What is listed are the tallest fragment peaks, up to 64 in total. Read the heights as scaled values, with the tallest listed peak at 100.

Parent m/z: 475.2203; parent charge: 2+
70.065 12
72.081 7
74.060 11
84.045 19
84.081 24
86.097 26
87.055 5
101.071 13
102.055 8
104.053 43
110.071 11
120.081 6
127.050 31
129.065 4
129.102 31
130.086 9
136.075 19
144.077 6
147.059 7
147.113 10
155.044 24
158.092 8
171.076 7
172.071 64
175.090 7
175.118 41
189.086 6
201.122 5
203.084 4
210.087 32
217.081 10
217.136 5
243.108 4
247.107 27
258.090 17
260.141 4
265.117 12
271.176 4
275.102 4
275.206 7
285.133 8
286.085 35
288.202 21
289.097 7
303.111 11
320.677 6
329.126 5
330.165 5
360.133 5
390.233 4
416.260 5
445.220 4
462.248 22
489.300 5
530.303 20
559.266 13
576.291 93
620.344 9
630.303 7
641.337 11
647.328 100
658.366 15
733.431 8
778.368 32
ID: GNMANC(+71.04)IR, 90%
Theoretical neutral mass: 948.4270 Da; Mass error: -1.0 ppm; Intensity explained: 56%; Cleavages seen: 6 of 7; Organism: Mytilus edulis; Measured neutral mass: 948.426 Da
Fragment assignments: {"86.097": "immonium L/I", "87.055": "immonium N", "104.053": "immonium M", "144.077": "a2", "155.044": "b2-NH3", "158.092": "y1-NH3", "172.071": "b2", "175.090": "internal-MA-CO", "175.118": "y1", "203.084": "internal-MA", "271.176": "y2-NH3", "286.085": "b3-NH3", "288.202": "y2", "289.097": "internal-NC(+71.04)", "303.111": "b3", "360.133": "internal-ANC(+71.04)", "445.220": "y3-NH3", "462.248": "y3", "559.266": "y4-NH3", "576.291": "y4", "630.303": "y5-NH3", "647.328": "y5", "778.368": "y6"}

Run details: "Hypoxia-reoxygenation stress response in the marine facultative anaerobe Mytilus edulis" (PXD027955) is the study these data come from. The sample was taken from Mytilus edulis. Sample details: material: digestive gland mitochondria; extract: phosphoprotein enrichment; treatment: hypoxia-reoxygenation (10 min anoxia, 15 min reoxygenation). The digesting enzyme was trypsin. Note that the instrument was Q Exactive.